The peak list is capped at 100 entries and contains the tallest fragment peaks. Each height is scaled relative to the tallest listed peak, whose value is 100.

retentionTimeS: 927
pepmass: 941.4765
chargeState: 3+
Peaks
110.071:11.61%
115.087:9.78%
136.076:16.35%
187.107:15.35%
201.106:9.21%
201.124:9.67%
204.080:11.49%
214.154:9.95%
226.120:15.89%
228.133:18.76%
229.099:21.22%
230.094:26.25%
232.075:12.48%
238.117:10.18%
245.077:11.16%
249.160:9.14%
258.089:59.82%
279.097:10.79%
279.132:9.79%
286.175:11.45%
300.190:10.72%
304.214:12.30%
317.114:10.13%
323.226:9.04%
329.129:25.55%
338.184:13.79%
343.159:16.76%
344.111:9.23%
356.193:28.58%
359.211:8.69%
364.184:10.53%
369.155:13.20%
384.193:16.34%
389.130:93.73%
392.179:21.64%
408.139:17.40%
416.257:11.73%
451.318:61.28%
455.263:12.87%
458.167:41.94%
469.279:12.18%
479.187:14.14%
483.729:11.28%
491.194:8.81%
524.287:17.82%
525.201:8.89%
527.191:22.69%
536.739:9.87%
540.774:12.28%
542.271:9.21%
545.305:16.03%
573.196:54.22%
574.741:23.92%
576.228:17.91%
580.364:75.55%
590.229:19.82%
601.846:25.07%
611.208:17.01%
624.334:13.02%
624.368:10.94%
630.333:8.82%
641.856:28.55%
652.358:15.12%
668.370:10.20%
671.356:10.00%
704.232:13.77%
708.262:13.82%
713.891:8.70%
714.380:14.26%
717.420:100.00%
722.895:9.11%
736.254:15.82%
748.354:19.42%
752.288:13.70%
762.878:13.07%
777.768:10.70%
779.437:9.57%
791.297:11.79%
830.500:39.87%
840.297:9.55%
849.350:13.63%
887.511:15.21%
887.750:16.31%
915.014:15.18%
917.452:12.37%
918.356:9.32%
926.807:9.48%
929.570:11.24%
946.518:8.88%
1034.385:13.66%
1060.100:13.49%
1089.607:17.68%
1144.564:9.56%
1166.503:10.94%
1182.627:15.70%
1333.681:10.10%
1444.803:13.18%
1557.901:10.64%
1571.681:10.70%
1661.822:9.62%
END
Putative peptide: MPC(cam)AEDYLSVVLNQLC(cam)VLHEK(tmtpro)
Chance of being right: 99%
Mods: carbamidomethylation on C3, carbamidomethylation on C16 and a TMTpro tag on K21; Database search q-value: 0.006; Protein: Albumin (ALB, P02768); Taxon: Homo sapiens; Order taken from the database: M1-P2, A4-D6, Y7-V10, N13-Q14
Annotated peaks: y1 at 451.318; y2 at 580.364; y3 at 717.420; y3(2+) at 359.211; y4 at 830.500; y5 at 929.570; y6 at 1089.607; y6(2+) at 545.305; y7(2+) at 601.846; y9 at 1444.803; y9(2+) at 722.895; y10 at 1557.901; y10(2+) at 779.437; y15(2+) at 1060.100; b2 at 229.099; b3 at 389.130; b6 at 704.232; b10 at 1166.503; y9-H2O(2+) at 713.891; y9-NH3(2+) at 714.380; a2 at 201.106; int SVV at 286.175; int LSV at 300.190; int PC(cam)A at 329.129; int LNQ at 356.193; int YLS at 364.184; int DYL at 392.179; int EDY at 408.139; int VLNQ at 455.263; int PC(cam)AE at 458.167; int LNQL at 469.279; int PC(cam)AED at 573.196; int PC(cam)AEDY at 736.254; H immonium at 110.071; Y immonium at 136.076

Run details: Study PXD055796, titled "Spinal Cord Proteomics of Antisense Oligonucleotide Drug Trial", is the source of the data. Species of origin: Homo sapiens. Sample conditions: run type: fraction series; material: spinal cord tissue; extract: high-pH reversed-phase peptide fraction; fraction: 23. The enzyme used for digestion was trypsin. The mass spectrometer used was Orbitrap Astral, with HCD as the fragmentation method.